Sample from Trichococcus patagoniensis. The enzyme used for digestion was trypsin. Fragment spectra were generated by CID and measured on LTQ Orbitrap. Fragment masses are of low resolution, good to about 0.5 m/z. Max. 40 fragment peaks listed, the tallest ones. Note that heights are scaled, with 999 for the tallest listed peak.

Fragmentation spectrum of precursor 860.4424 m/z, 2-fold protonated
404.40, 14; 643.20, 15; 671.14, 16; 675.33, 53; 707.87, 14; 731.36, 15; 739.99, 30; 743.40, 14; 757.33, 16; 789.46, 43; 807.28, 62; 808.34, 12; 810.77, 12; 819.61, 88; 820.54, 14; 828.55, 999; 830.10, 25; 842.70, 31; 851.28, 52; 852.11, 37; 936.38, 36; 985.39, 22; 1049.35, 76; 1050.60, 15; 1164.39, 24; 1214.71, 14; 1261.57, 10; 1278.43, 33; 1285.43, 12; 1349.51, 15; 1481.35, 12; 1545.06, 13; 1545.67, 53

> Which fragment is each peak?
- b7, 671.14
- y11 2+, 675.33
- y12 2+, 739.99
- y6, 807.28
- y6 13C, 808.34
- p-H2O 2+, 851.28
- y7, 936.38
- y8, 1049.35
- y9, 1164.39
- y10, 1278.43
- b14, 1545.67

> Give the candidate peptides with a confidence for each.
  AAVEANDLEQM(ox)KTKR, 0.99